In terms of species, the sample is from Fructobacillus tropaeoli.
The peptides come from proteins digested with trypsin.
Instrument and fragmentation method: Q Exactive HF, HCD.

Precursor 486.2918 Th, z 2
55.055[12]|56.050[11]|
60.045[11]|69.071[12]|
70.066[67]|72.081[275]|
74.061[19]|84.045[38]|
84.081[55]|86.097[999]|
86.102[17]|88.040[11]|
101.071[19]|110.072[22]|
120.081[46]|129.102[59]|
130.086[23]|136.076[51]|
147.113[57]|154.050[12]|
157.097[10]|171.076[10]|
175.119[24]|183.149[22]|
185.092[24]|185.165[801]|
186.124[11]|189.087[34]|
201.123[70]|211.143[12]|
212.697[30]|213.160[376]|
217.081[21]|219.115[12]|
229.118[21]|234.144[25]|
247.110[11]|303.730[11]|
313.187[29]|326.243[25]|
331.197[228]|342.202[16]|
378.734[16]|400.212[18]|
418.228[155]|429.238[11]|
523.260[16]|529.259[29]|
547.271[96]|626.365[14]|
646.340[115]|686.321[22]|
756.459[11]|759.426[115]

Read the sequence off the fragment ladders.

Precursor at m/z 486.2918 and 2+, hence neutral mass 970.569 Da.

y series, C-terminal residue first, counted from water plus a proton (19.018):
y1 147.113: +128.095 = K
y2 234.144: +87.031 = S
y3 331.197: +97.053 = P
y4 418.228: +87.031 = S
y5 547.271: +129.043 = E
y6 646.340: +99.069 = V
y7 759.426: +113.086 = L/I
From: last y ion; to: whole peptide (MH+); difference: 212.15 = a gap (could be L/I + V, in either order)

Stepping through the b ions from the N-terminus, beginning from a proton (1.007):
b2 213.160: +212.153 = a gap (could be L/I + V, in either order)
b3 326.243: +113.083 = L/I

Result: <gap 212.153>LVESPSK, incomplete where a mass is shown. Any L could be I.

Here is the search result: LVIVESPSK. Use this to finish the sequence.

Gap 212.153 -> LV (212.152)
Total: 970.570 Da calculated, 970.569 Da from the precursor.

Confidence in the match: near certain, 99%
Peak labels: 86.10 imm(L/I), 185.17 a2, 213.16 b2, 72.08 imm(V), 331.20 y3, 418.23 y4, 646.34 y6, 759.43 y7, 547.27 y5, 201.12 internal VE-CO, 70.07 imm(P), 129.10 y1-H2O, 147.11 y1, 84.08 imm(K-NH3), 84.05 imm(E-H2O), 189.09 internal ES-CO, 313.19 y3-H2O, 529.26 y5-H2O, 326.24 b3, 234.14 y2, 185.09 internal SP, 130.09 y1-NH3, 229.12 internal VE, 217.08 internal ES, 342.20 internal IVE, 60.05 imm(S), 157.10 internal SP-CO